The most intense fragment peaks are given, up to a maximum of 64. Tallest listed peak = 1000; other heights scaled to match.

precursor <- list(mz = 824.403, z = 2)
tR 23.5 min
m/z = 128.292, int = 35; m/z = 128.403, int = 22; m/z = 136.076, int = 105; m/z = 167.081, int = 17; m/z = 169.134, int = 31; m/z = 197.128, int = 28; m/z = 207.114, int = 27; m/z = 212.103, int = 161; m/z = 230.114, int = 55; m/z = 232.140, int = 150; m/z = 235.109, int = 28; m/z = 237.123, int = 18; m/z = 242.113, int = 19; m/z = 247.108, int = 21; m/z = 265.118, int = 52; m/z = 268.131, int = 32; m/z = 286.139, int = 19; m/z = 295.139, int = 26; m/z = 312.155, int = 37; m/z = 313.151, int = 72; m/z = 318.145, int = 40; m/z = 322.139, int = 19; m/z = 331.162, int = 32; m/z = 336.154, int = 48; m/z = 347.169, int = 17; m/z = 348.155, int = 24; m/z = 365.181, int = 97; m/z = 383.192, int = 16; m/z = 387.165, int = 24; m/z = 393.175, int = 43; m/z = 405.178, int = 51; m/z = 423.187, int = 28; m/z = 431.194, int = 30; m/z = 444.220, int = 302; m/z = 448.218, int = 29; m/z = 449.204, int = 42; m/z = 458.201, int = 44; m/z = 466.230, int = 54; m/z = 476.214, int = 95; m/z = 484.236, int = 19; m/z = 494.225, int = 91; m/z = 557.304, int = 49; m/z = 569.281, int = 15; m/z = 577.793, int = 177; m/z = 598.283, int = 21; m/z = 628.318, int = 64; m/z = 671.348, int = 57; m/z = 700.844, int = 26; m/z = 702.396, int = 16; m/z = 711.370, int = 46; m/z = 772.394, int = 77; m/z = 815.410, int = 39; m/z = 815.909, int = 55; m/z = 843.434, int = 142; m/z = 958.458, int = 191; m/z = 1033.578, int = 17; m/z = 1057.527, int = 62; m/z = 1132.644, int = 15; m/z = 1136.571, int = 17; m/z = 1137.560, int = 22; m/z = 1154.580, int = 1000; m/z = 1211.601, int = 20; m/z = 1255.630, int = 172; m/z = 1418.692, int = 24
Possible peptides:
  ASAYTPVDATNIPDGR | secure
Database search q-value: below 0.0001; Species: Akkermansia muciniphila
Fragment assignments: 1154.580 [y11], 444.220 [y4], 958.458 [y9], 577.793 [y11^2], 1255.630 [y12], 212.103 [b3-H2O], 232.140 [y2], 843.434 [y8], 136.076 [Imm-Y], 365.181 [a4], 476.214 [b5-H2O], 494.225 [b5], 772.394 [y7], 628.318 [y12^2], 1057.527 [y10], 671.348 [y6], 230.114 [b3], 466.230 [a5], 265.118 [int. YT], 557.304 [y5], 336.154 [int. AYT], 393.175 [b4], 318.145 [int. AYT-H2O], 312.155 [int. PVD], 169.134 [int. PV-CO], 423.187 [int. SAYT], 197.128 [int. PV], 235.109 [int. AY], 207.114 [int. AY-CO], 700.844 [y13-H2O^2], 1418.692 [y13], 1137.560 [y11-NH3], 598.283 [int. PVDATN], 247.108 [int. YT-H2O], 484.236 [int. PVDAT], 286.139 [int. VDA], 322.139 [int. SAY], 237.123 [int. YT-CO], 1136.571 [y11-H2O], 347.169 [y3], 383.192 [int. PVDA], 569.281 [y11-NH3^2]

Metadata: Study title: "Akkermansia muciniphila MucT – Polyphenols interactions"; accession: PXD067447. Sample from Akkermansia muciniphila ATCC BAA-835. The digestion used trypsin. Precursors were fragmented using HCD; instrument: Orbitrap Exploris 480.